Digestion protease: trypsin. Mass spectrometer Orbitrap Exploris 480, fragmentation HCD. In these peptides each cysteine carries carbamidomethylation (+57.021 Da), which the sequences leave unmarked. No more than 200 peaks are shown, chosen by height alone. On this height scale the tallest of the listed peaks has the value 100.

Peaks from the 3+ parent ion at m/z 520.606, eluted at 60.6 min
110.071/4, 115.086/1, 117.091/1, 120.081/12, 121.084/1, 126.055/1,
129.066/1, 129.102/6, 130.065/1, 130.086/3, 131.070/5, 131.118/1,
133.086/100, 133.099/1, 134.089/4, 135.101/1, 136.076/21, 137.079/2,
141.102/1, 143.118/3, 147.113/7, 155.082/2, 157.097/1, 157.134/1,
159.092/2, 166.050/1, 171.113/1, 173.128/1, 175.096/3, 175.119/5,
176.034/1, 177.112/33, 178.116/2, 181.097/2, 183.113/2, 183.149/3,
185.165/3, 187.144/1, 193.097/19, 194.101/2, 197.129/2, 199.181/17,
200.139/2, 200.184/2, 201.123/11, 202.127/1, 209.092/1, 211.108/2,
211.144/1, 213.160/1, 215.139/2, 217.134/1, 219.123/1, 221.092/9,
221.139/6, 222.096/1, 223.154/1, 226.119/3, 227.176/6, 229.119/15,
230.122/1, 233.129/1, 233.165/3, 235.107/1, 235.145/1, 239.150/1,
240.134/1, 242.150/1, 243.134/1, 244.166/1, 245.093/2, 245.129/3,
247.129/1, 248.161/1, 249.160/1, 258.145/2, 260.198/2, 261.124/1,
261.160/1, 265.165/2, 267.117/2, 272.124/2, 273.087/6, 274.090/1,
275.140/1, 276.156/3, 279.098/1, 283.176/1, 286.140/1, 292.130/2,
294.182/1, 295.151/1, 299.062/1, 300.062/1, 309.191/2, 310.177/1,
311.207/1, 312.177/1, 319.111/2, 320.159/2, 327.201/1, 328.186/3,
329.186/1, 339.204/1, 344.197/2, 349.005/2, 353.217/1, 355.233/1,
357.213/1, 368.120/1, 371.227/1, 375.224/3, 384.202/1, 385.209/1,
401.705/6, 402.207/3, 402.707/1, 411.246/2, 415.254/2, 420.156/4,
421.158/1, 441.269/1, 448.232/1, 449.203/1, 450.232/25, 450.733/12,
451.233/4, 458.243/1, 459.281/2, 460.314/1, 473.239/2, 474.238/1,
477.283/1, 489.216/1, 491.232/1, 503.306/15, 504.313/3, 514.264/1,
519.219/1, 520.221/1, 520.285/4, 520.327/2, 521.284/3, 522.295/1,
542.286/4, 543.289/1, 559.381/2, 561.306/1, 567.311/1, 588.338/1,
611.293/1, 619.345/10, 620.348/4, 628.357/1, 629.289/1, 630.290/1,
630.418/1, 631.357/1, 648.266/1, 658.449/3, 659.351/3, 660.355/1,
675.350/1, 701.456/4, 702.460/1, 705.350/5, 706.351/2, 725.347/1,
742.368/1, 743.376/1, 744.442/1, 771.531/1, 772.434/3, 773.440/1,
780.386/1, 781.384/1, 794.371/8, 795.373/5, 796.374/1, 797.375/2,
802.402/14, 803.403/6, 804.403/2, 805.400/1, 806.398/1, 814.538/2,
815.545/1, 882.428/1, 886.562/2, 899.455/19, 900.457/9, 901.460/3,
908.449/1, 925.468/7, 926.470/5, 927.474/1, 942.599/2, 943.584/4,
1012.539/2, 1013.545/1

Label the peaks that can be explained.
175.119 (y1), 312.177 (y2), 411.246 (y3), 542.286 (y4), 705.350 (y5), 802.402 (y6), 401.705 (y6(2+)), 899.455 (y7), 450.232 (y7(2+)), 1012.539 (y8), 221.092 (b2), 320.159 (b3), 449.203 (b4), 295.151 (y2-NH3), 882.428 (y7-NH3), 743.376 (y12-NH3(2+)), 193.097 (a2), 310.177 (int. VEV-H2O), 328.186 (int. VEV), 441.269 (int. VEVL), 489.216 (int. PPYM), 491.232 (int. PYMV), 725.347 (int. PPYMVH), 110.071 (immonium H), 136.076 (immonium Y), 137.079 (immonium Y+i), 194.101 (a2+i), 222.096 (b2+i), 402.207 (y6(2+)+i), 402.707 (y6(2+)+2i), 450.733 (y7(2+)+i), 451.233 (y7(2+)+2i), 543.289 (y4+i), 706.351 (y5+i), 803.403 (y6+i), 804.403 (y6+2i), 805.400 (y6+3i), 900.457 (y7+i), 901.460 (y7+2i), 1013.545 (y8+i)

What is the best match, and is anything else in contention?
GYVEVLPPYMVHR, 99%

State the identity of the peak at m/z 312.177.
That peak, m/z 312.177, is y2: the last 2 residues (HR), charge 1+.

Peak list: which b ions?
b2, b3 and b4.

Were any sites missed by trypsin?
No missed sites.

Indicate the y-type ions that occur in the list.
y1, y2, y3, y4, y5, y6, y7 and y8.